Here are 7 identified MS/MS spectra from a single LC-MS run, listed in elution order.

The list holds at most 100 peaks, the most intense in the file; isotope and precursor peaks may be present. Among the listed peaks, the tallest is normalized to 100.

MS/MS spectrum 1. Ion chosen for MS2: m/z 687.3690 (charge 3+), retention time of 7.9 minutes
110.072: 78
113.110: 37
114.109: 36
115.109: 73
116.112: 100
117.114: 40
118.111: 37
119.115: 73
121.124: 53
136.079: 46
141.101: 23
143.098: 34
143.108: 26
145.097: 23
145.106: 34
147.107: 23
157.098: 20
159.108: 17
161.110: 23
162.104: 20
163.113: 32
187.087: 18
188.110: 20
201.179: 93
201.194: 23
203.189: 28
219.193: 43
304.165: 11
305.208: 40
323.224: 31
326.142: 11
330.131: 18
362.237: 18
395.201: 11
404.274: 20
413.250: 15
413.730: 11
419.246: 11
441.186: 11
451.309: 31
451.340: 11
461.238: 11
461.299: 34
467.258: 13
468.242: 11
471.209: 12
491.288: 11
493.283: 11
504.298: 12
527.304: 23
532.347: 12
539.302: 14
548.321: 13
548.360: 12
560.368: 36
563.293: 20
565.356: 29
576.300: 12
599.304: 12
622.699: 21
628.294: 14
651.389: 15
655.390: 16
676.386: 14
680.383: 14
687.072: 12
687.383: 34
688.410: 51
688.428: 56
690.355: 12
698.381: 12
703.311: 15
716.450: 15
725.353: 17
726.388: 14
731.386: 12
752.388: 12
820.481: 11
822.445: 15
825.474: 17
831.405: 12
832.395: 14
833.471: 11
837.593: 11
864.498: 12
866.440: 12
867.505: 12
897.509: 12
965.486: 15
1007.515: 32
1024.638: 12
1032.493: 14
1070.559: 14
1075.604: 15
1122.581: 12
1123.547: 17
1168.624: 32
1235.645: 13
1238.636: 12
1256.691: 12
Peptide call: (+304.21)-VGVQHLDDAQQNK(+304.21)
Conf.: 99%
Mods: an iTRAQ 8-plex tag on the N-terminus and an iTRAQ 8-plex tag on K13
Elemental formula: C74[13C]14H146N26[15N]2O28
Error: -20.4 ppm
Bonds covered: 9 of 12
Identified fragments: immonium H at 110.072 | reporter ion at 113.110 | reporter ion at 114.109 | reporter ion at 115.109 | reporter ion at 116.112 | reporter ion at 117.114 | reporter ion at 118.111 | reporter ion at 119.115 | tag ion at 305.208 | b1 at 404.274 | b5++ at 413.250 | y1 at 451.309 | b2 at 461.299 | b7++ at 527.304 | y2-NH3 at 548.321 | b3 at 560.368 | y2 at 565.356 | b8-NH3++ at 576.300 | y3-NH3 at 676.386 | p+++ at 687.383 | b5 at 825.474 | y7 at 1122.581 | b8 at 1168.624 | y8 at 1235.645

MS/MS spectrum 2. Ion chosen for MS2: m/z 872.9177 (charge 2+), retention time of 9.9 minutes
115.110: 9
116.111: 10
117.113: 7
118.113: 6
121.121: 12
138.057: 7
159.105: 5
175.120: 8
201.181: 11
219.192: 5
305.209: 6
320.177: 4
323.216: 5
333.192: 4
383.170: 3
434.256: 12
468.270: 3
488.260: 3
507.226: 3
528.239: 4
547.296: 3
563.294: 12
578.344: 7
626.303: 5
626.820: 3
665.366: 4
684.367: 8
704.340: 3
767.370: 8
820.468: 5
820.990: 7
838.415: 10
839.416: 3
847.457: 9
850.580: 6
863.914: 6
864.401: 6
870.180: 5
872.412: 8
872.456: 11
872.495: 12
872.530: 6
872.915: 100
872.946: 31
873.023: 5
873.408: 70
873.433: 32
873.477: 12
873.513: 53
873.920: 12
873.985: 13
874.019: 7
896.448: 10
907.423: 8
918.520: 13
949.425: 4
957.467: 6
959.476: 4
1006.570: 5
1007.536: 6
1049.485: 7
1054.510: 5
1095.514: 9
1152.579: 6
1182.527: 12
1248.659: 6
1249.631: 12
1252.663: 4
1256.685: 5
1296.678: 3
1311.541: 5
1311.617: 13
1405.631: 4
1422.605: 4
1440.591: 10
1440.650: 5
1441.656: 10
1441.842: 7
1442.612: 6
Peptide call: (+304.21)-EESQEAAATSFDR
Conf.: 99%
Mods: an iTRAQ 8-plex tag on the N-terminus
Elemental formula: C65[13C]7H113N20[15N]O29
Error: -0.6 ppm
Bonds covered: 7 of 12
Identified fragments: reporter ion at 115.110 | reporter ion at 116.111 | reporter ion at 117.113 | reporter ion at 118.113 | reporter ion at 121.121 | y1 at 175.120 | b1 at 434.256 | y4-NH3 at 507.226 | b2 at 563.294 | y7 at 767.370 | y8 at 838.415 | y8 isotope at 839.416 | p-H2O++ at 863.914 | p-NH3++ at 864.401 | p++ at 872.915 | b5 at 907.423 | y9-H2O at 949.425 | b7 at 1049.485 | y10 at 1095.514 | y11 at 1182.527

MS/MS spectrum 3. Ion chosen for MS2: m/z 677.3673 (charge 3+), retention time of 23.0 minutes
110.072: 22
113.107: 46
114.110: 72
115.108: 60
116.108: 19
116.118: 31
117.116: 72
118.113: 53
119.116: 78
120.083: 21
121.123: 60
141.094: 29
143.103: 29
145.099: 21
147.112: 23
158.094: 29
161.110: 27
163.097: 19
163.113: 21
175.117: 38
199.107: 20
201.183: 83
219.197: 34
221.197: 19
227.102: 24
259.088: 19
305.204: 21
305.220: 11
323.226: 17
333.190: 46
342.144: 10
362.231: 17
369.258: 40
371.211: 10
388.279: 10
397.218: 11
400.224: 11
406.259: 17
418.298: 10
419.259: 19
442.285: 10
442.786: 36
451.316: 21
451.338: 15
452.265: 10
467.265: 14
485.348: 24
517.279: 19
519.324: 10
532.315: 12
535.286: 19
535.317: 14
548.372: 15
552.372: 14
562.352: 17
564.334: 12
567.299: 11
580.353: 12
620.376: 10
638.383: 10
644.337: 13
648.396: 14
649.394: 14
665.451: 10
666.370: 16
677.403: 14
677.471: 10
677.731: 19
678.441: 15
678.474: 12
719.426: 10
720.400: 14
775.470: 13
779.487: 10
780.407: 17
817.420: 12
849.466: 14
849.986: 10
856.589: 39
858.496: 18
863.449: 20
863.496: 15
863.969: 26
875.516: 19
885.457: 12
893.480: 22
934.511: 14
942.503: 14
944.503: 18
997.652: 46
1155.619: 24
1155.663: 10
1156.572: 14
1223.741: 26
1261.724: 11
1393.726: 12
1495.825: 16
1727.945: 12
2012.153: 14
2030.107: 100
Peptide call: (+304.21)-TELARPLQQLQDSAR
Conf.: 90%
Mods: an iTRAQ 8-plex tag on the N-terminus
Elemental formula: C79[13C]7H148N27[15N]O28
Error: -20.8 ppm
Bonds covered: 8 of 14
Identified fragments: reporter ion at 113.107 | reporter ion at 114.110 | reporter ion at 115.108 | reporter ion at 116.108 | reporter ion at 116.118 | reporter ion at 117.116 | reporter ion at 118.113 | reporter ion at 119.116 | y1-NH3 at 158.094 | y1 at 175.117 | y3 at 333.190 | b1 at 406.259 | b3 at 648.396 | b4 at 719.426 | y7 at 817.420 | b12++ at 849.466 | b5-NH3 at 858.496 | b5 at 875.516 | y10 at 1155.619 | y13 at 1495.825

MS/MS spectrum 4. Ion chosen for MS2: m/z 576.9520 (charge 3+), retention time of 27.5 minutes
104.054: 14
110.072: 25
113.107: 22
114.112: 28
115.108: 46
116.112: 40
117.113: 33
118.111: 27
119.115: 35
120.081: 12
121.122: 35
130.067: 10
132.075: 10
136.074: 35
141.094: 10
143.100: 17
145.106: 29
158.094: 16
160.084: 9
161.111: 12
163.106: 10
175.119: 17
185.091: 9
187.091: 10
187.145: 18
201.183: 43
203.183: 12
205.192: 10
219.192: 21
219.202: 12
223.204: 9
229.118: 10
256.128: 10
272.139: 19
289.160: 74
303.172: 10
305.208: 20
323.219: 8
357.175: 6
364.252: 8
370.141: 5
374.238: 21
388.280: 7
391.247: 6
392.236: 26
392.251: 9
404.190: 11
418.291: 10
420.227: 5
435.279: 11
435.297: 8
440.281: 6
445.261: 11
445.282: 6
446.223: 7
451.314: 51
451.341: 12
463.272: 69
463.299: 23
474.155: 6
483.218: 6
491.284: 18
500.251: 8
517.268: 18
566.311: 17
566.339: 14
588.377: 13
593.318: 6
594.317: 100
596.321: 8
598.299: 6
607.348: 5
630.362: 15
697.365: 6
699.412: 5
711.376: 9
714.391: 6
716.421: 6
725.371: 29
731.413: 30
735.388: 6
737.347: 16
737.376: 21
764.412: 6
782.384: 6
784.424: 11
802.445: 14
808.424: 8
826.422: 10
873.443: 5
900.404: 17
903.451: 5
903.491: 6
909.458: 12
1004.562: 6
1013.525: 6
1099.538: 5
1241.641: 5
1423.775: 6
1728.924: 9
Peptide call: (+304.21)-SAMMTTATILDNR
Conf.: 99%
Mods: an iTRAQ 8-plex tag on the N-terminus
Elemental formula: C64[13C]7H125N20[15N]O24S2
Error: -29.5 ppm
Bonds covered: 11 of 12
Identified fragments: immonium M at 104.054 | reporter ion at 113.107 | reporter ion at 114.112 | reporter ion at 115.108 | reporter ion at 116.112 | reporter ion at 117.113 | reporter ion at 118.111 | reporter ion at 119.115 | reporter ion at 121.122 | y1-NH3 at 158.094 | y1 at 175.119 | y2-NH3 at 272.139 | y2 at 289.160 | a1 at 364.252 | b1 at 392.251 | y3 at 404.190 | a2 at 435.279 | y4-NH3 at 500.251 | y4 at 517.268 | a3 at 566.339 | b3 at 594.317 | y5 at 630.362 | a4 at 697.365 | y6-NH3 at 714.391 | b4 at 725.371 | y6 at 731.413 | y7-H2O at 784.424 | y7 at 802.445 | b5 at 826.422 | y8 at 903.491 | b6-H2O at 909.458 | b8 at 1099.538

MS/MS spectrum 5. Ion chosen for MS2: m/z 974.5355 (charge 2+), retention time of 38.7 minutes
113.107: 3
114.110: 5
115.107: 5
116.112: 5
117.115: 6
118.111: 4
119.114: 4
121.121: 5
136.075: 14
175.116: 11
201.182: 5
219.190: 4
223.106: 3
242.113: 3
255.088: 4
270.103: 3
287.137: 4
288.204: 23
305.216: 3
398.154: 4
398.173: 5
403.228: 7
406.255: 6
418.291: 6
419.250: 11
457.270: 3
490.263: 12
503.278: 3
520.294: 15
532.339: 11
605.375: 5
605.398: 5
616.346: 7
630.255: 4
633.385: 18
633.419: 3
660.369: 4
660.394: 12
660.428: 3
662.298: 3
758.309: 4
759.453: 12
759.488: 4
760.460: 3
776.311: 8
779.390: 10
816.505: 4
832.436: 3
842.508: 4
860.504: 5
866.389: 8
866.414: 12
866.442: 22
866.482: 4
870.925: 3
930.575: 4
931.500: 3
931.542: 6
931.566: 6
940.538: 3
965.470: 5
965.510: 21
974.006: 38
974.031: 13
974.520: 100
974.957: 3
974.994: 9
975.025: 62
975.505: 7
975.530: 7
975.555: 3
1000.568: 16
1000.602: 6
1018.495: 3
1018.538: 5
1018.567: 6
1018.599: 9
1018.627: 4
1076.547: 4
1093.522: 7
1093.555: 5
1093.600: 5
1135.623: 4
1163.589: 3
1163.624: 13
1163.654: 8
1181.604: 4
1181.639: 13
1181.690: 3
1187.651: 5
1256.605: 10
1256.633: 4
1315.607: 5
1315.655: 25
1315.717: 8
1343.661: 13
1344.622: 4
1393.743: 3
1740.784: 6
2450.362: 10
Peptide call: (+304.21)-TNIPSIWAVGDVTDR
Conf.: 99%
Mods: an iTRAQ 8-plex tag on the N-terminus
Elemental formula: C79[13C]7H138N23[15N]O27
Error: +10.1 ppm
Bonds covered: 8 of 14
Identified fragments: reporter ion at 113.107 | reporter ion at 114.110 | reporter ion at 115.107 | reporter ion at 116.112 | reporter ion at 117.115 | reporter ion at 118.111 | reporter ion at 119.114 | reporter ion at 121.121 | y1 at 175.116 | b1 at 406.255 | y4 at 490.263 | b2-NH3 at 503.278 | b2 at 520.294 | a3 at 605.398 | b3-NH3 at 616.346 | b3 at 633.385 | y6 at 662.298 | p-H2O++ at 965.510 | p++ at 974.520 | p++ isotope at 975.025 | p++ 2nd isotope at 975.530 | y9 at 1018.495 | b8 at 1187.651 | y12 at 1315.655
Looks chimeric with: (+304.21)-NLQVTASYPDGQSYQVSYNVDLR [z=3] - y3 at 403.228 | b3 at 660.394 | b4 at 759.453 | y6 at 779.390 | b5 at 860.504 | b6 at 931.542 | b7 at 1018.567 | y9 at 1093.555 | b8 at 1181.639 | y10 at 1256.605

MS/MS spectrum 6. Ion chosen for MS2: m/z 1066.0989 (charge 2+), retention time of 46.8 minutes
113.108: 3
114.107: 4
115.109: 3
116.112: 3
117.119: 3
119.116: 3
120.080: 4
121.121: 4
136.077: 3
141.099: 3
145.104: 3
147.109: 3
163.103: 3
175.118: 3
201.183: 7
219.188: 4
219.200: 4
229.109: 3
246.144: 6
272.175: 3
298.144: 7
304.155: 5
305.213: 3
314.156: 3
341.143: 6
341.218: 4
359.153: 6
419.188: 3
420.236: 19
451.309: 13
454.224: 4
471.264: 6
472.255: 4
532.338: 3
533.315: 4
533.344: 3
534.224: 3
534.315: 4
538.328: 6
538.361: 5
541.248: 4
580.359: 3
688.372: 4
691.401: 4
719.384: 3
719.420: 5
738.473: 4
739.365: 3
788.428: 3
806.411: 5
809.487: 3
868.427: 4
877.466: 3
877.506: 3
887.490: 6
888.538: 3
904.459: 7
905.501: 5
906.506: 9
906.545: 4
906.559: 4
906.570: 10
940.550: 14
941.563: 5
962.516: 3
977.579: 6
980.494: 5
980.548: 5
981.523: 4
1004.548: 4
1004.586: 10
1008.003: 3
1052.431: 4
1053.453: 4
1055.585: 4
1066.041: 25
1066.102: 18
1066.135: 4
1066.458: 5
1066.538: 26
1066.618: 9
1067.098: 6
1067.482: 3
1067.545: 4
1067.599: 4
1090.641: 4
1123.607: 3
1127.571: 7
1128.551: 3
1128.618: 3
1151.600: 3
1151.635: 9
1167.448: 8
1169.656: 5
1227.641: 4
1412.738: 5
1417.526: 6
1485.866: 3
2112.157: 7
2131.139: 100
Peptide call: (+304.21)-DLWSVVFPSESEK(+304.21)
Conf.: 90%
Mods: an iTRAQ 8-plex tag on the N-terminus and an iTRAQ 8-plex tag on K13
Elemental formula: C84[13C]14H151N21[15N]2O29
Error: +17.5 ppm
Bonds covered: 8 of 12
Identified fragments: reporter ion at 113.108 | reporter ion at 114.107 | reporter ion at 115.109 | reporter ion at 116.112 | reporter ion at 117.119 | reporter ion at 119.116 | reporter ion at 121.121 | tag ion at 305.213 | b1 at 420.236 | y1 at 451.309 | b2 at 533.315 | y2 at 580.359 | a3 at 691.401 | b3 at 719.384 | b4-H2O at 788.428 | a5 at 877.506 | b5-H2O at 887.490 | b5 at 905.501 | y6-H2O at 962.516 | y6 at 980.494 | b6 at 1004.586 | y7 at 1127.571 | b7 at 1151.635 | y10 at 1412.738 | p at 2131.139

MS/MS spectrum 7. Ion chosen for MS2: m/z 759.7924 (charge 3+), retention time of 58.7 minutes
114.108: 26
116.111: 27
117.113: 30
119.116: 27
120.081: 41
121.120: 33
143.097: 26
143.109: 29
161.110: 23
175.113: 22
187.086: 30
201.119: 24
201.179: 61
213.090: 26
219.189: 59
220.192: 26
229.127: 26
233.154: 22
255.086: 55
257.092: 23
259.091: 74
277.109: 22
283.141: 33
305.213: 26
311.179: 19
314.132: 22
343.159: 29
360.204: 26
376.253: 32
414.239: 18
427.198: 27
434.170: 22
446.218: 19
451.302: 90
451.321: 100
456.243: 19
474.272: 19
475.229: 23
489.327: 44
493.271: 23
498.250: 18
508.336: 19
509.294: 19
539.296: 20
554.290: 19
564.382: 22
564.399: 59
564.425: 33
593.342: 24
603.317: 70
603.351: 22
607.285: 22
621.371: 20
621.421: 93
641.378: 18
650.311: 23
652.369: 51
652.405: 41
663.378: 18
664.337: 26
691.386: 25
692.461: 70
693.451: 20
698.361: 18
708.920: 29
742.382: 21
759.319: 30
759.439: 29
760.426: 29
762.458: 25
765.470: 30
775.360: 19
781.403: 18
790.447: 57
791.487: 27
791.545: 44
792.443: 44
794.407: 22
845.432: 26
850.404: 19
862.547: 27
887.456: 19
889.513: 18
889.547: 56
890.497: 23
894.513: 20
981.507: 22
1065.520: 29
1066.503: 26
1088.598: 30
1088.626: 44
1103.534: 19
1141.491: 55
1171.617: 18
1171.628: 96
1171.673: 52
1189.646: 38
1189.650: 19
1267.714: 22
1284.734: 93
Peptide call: (+304.21)-LSEGVVQATLLAVAGLK(+304.21)
Conf.: 99%
Mods: an iTRAQ 8-plex tag on the N-terminus and an iTRAQ 8-plex tag on K17
Elemental formula: C89[13C]14H181N25[15N]2O29
Error: -16.5 ppm
Bonds covered: 11 of 16
Identified fragments: reporter ion at 114.108 | reporter ion at 116.111 | reporter ion at 117.113 | reporter ion at 119.116 | reporter ion at 121.120 | tag ion at 305.213 | y1 at 451.321 | y2 at 564.399 | y3 at 621.421 | b4 at 691.386 | y4 at 692.461 | a5 at 762.458 | b5 at 790.447 | y5 at 791.545 | y6 at 862.547 | b6 at 889.513 | b8 at 1088.626 | b9-H2O at 1171.673 | b9 at 1189.650 | b10-H2O at 1284.734

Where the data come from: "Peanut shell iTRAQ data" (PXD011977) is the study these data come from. Sample origin: Arachis hypogaea. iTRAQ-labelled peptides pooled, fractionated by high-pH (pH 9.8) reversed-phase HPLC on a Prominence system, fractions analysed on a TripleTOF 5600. Sample conditions: run type: fraction series; material: shell; extract: high-pH reversed-phase peptide fraction; itraq channels: mixed treatment conditions. Proteins were cut into peptides with trypsin. Analysis was carried out on TripleTOF 5600.